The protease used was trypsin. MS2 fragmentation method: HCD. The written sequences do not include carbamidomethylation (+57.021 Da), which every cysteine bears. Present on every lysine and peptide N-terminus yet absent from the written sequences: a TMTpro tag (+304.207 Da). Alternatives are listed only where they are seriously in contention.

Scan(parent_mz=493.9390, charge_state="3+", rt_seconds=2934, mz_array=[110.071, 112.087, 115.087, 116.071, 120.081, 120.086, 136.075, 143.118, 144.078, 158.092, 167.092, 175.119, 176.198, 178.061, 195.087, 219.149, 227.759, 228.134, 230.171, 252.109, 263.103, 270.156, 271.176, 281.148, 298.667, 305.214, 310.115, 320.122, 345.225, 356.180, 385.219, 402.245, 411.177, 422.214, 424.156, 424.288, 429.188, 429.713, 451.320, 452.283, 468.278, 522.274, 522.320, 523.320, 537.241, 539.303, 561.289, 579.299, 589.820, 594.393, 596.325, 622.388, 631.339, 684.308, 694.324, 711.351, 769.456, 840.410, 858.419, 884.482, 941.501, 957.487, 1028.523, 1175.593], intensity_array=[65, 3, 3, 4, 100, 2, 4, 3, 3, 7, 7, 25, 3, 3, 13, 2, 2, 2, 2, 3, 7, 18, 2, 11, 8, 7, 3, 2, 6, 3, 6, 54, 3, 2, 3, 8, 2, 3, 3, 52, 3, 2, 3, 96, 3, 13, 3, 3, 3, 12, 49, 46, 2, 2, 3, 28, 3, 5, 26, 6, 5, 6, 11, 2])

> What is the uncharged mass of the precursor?
1478.795 Da, i.e. (m/z − 1.00728) × 3.

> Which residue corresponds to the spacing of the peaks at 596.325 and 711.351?
The spacing comes out at 115.026. That corresponds to aspartate (D), residue mass 115.027.

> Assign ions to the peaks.
175.119 y1
345.225 y3
402.245 y4
539.303 y5
270.156 y5++
596.325 y6
298.667 y6++
711.351 y7
356.180 y7++
858.419 y8
429.713 y8++
957.487 y9
1028.523 y10
452.283 b1
523.320 b2
622.388 b3
769.456 b4
884.482 b5
941.501 b6
158.092 y1-NH3
271.176 y2-NH3
385.219 y4-NH3
522.274 y5-NH3
579.299 y6-NH3
694.324 y7-NH3
840.410 y8-H2O
424.288 a1
594.393 a3
167.092 internal GH-CO
195.087 internal GH
228.134 internal GGI
252.109 internal GHG
263.103 internal FD
310.115 internal DGH
320.122 internal FDG
110.071 imm. H
112.087 imm. R-NH3
120.081 imm. F
305.214 intact tag

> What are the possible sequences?
FAVFDGHGGIR [near certain, 99%]

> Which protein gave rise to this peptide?
Integrin-linked kinase-associated serine/threonine phosphatase 2C (ILKAP, Q9H0C8), residues 148 to 158.

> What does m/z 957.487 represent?
For m/z 957.487, the assignment is y9: the last 9 residues (VFDGHGGIR), charge 1+.

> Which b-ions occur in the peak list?
b1, b2, b3, b4, b5 and b6.

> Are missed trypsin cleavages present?
No site was missed.